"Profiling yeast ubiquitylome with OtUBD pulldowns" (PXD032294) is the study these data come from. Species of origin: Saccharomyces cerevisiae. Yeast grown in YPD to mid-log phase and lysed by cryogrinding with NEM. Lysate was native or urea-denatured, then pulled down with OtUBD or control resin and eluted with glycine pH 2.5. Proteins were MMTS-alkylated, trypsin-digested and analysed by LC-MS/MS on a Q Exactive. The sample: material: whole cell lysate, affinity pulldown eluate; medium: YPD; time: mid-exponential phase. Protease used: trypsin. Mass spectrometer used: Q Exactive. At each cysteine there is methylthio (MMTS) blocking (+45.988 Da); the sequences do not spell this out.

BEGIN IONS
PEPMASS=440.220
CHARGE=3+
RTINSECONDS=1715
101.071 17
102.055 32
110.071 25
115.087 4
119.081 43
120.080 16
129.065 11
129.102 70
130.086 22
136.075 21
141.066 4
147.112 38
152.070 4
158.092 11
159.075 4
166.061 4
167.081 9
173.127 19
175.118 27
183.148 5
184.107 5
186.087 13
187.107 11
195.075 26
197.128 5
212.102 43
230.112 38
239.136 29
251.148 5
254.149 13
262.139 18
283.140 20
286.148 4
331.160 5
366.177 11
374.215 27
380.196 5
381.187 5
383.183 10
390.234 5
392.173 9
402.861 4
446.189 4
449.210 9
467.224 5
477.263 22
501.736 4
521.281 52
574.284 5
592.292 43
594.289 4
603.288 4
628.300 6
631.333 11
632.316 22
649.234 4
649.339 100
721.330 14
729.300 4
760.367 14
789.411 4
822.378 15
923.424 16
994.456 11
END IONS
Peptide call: IPNATTEN[Deamidated]SKDK
Estimated probability: 0.99
Molecular formula: C54H91N15O23; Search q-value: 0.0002; From protein: Protein ECM21 (ECM21, P38167); Protein's organism: Saccharomyces cerevisiae; Observed mass: 1317.638 Da; Residues the ladder does not order: P2-N3
Marked peaks: y1-H2O (129.10), y5 (592.29), y1 (147.11), Imm-E (102.06), y4^2+ (239.14), y4 (477.26), y1-NH3 (130.09), internal-PNA (283.14), y2 (262.14), y8 (923.42), y7 (822.38), y6 (721.33), y3-NH3^2+ (187.11), y9 (994.46), y5-H2O (574.28), internal-N[Deamidated]SK (331.16), a2 (183.15), y3 (390.23), y11^2+ (603.29), internal-N[Deamidated]SKD (446.19)